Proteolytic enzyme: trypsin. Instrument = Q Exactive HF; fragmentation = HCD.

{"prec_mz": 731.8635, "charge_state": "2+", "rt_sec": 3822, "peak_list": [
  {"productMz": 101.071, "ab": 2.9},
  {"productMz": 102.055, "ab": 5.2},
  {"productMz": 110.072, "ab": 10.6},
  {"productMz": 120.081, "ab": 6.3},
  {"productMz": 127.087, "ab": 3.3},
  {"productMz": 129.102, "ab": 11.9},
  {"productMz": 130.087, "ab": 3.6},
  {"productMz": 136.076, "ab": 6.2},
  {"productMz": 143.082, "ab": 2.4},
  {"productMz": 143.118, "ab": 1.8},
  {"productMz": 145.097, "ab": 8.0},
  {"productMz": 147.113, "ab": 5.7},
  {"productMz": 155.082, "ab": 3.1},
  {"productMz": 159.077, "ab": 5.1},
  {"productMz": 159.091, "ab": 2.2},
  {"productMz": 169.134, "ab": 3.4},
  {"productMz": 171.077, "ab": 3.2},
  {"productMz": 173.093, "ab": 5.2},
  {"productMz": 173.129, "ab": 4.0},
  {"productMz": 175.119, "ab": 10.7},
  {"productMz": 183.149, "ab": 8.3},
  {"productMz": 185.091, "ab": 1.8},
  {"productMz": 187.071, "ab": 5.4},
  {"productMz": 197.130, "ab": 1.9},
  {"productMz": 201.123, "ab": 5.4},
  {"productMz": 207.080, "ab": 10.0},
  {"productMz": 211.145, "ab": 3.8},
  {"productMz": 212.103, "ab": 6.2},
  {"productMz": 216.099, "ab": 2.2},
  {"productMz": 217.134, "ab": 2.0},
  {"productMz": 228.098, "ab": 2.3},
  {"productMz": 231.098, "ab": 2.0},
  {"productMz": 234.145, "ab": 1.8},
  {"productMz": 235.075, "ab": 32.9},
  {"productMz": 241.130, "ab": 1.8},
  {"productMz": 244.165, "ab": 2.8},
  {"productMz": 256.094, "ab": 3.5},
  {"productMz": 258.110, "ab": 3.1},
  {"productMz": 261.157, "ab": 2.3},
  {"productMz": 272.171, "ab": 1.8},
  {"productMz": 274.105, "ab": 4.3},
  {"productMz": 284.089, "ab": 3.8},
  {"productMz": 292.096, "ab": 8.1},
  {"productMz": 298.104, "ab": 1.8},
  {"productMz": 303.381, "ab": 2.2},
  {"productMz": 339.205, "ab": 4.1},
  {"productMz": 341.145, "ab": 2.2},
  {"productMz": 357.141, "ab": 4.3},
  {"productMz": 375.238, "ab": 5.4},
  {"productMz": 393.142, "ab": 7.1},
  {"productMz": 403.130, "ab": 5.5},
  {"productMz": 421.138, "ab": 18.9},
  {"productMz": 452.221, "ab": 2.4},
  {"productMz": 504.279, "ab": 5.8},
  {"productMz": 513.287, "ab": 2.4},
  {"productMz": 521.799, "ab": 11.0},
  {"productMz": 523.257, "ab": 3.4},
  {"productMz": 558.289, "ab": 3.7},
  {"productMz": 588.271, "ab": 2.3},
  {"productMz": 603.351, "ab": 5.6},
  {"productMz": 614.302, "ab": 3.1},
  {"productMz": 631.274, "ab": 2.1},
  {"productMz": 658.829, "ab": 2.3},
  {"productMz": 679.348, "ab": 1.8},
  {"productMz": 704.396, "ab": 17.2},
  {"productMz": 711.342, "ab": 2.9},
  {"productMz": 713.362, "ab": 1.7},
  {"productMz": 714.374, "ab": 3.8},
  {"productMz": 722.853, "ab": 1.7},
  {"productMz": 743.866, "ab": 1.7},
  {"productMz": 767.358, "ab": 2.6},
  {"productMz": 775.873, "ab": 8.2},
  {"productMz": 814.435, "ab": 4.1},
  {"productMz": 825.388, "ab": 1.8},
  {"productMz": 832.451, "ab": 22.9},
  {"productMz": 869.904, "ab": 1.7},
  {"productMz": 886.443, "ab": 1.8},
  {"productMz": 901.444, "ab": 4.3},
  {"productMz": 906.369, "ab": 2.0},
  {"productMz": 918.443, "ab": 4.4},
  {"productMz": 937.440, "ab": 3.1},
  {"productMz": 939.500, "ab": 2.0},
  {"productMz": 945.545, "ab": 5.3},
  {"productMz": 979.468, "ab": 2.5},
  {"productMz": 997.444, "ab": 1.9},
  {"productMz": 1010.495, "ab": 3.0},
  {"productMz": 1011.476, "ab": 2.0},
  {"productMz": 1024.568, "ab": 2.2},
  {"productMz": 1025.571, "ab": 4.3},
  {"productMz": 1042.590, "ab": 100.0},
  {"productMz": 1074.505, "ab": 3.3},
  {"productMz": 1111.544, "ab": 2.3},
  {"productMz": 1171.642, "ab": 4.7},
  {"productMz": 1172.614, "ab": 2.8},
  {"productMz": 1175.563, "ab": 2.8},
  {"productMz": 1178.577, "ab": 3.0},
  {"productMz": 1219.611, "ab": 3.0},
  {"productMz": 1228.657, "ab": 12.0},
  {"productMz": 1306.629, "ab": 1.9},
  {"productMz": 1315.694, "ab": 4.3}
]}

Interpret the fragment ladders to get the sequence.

Neutral mass 1461.712 Da (precursor m/z 731.8635, 2+).

For the y series, read from the C-terminus and start from water plus a proton (19.018):
y1 175.119: +156.101 = R
y3 375.238: +200.119 = possibly L/I + S, or T + V (order not shown)
y4 504.279: +129.041 = E
y5 603.351: +99.072 = V
y6 704.396: +101.045 = T
y7 832.451: +128.055 = Q
y8 945.545: +113.094 = L/I
y9 1042.590: +97.045 = P
y10 1171.642: +129.052 = E
y11 1228.657: +57.015 = G
y12 1315.694: +87.037 = S
Gap from the last y ion to MH+: 147.03 = M(+15.99)

Series: b; read from: N-terminus; start: a proton (1.007):
b2 235.075: +234.068 = possibly M(+15.99) + S (order not shown)
b3 292.096: +57.021 = G
b4 421.138: +129.042 = E
b6 631.274: +210.136 = possibly L/I + P (order not shown)

Partial sequence: M[Oxidation]SGEPLQTVE(200.119 Da)R. Mass does not tell L from I, so L stands for either.

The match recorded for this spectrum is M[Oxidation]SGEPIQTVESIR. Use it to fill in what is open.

Gap 200.119 -> SI (200.116)
The whole peptide comes to 1461.713 Da, against 1461.712 measured.

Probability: 99%
What each peak is:
y9 1042.590
b2 235.075
y7 832.451
b4 421.138
y6 704.396
y11 1228.657
y9++ 521.799
y1 175.119
a2 207.080
internal PI-CO 183.149
b3 292.096
a4 393.142
y4 504.279
y5 603.351
b4-H2O 403.130
internal GE 187.071
internal TV 201.123
y3 375.238
y8 945.545
imm E 102.055
internal GE-CO 159.077
y10 1171.642
y9-NH3 1025.571
internal SGE 274.105
b4-CH4SO 357.141
y12 1315.694
y7-H2O 814.435
internal PIQ 339.205
internal TV-CO 173.129
internal PI 211.145
internal SGE-H2O 256.094
b2-CH4SO 171.077
imm Q 101.071
y9-NH3++ 513.287
b3-CH4SO 228.098
y9-H2O 1024.568
b6 631.274
prec-H2O++ 722.853